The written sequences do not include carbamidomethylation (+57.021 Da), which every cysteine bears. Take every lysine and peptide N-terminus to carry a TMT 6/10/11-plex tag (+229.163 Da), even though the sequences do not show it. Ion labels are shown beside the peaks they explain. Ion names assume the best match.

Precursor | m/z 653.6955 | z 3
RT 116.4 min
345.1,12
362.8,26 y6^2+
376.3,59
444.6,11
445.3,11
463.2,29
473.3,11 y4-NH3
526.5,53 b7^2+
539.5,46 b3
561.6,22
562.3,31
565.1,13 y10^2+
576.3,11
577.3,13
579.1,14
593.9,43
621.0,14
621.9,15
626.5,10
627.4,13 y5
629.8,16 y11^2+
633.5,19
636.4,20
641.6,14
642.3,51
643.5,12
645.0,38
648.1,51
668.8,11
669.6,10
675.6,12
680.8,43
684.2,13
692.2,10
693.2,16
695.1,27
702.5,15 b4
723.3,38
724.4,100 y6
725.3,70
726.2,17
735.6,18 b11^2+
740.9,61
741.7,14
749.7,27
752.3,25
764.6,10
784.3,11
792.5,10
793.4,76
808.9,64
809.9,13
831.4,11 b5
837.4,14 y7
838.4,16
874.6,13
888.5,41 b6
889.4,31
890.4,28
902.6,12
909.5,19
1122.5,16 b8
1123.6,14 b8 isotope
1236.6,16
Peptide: VPIYEGYALPHAIMR - 0.99
Modifications: only the fixed ones
Theoretical neutral mass: 1958.0651 Da
Cleavages seen: 9 of 14
Observed mass: 1958.065 Da
Peptide ends: one end was not made by the enzyme
Order not fixed by the main ion series: V1-I3, A12-R15

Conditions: Origin (species): Homo sapiens. Peptides were produced with trypsin as the protease. The spectra come from Orbitrap Fusion, and fragmentation was by CID. Fragment tolerance: 0.5 m/z.